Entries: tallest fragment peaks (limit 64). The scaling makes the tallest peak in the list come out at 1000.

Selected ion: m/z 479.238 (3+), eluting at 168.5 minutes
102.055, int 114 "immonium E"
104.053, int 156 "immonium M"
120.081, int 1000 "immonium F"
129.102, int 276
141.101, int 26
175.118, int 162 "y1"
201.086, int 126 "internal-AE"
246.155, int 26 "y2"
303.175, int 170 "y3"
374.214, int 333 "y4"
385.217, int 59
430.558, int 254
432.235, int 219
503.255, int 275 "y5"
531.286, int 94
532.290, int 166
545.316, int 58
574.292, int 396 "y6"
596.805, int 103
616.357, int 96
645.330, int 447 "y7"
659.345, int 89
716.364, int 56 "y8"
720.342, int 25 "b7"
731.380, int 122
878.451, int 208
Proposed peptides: {"MGFALAEAAAEAGAR": "firm, 99%"}
PTMs: none
Elemental formula: C61H98N18O20S
Monoisotopic mass: 1434.6925 Da
Intensity explained: 65%
Backbone bonds with an ion: 8 of 14
Protein: Coenzyme A biosynthesis bifunctional protein CoaBC (dfp, Q88C96)
Position in protein: 216-230
Organism: Pseudomonas putida
Neutral mass: 1434.692 Da

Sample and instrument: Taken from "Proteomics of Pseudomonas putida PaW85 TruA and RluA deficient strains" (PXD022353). The sample was taken from Pseudomonas putida KT2440. Recorded for this sample: strain: PaW85 (KT2440 isogenic); material: whole cells; genotype: wild type; medium: M9 glucose + casamino acids; time: mid-log phase. The protease used was trypsin. Instrument = LTQ Orbitrap XL.